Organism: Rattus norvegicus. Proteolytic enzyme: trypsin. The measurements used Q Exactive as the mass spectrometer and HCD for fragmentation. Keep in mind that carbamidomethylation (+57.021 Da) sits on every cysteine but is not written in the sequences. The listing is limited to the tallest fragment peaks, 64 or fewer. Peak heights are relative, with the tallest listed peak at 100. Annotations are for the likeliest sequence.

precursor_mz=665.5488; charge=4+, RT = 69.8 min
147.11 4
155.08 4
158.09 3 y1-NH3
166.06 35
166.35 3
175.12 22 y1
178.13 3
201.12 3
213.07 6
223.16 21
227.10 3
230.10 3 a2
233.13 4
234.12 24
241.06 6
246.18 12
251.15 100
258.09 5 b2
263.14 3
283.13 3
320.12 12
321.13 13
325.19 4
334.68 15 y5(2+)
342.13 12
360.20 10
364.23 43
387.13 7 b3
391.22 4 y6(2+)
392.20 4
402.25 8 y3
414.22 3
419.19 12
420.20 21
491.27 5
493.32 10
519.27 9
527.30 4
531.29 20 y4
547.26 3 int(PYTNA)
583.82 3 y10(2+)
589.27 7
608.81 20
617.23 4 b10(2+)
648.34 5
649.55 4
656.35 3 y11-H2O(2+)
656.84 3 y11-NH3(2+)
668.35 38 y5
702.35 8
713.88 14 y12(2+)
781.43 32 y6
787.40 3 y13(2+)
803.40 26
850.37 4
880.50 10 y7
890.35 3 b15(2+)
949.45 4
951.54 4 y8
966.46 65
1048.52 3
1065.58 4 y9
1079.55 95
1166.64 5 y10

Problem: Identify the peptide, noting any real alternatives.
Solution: CPEM[Oxidation]TDQAHM[Oxidation]PYTNAVIHEVQR
Est. probability: 0.99
Lower-ranked matches: none